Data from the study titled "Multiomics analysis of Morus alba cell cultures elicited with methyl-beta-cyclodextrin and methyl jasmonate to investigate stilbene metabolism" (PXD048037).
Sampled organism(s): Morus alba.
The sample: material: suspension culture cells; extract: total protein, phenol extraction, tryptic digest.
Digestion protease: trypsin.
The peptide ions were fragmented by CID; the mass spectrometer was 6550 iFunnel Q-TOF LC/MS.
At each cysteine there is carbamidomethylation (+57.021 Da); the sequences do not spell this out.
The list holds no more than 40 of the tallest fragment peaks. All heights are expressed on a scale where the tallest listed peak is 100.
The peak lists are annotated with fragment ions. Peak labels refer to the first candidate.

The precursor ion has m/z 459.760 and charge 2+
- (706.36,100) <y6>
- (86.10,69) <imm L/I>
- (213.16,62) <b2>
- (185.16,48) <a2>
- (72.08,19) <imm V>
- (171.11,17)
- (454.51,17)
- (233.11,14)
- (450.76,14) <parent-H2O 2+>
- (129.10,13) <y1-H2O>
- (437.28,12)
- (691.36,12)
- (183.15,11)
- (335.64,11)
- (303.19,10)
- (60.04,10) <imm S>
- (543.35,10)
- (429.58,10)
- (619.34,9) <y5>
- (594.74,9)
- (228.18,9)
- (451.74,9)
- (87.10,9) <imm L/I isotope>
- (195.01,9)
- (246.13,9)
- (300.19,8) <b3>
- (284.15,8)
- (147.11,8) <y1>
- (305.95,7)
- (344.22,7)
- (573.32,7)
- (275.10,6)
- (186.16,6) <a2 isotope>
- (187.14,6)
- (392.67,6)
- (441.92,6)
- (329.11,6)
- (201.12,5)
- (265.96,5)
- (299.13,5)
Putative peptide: LVSTLEEK (likely)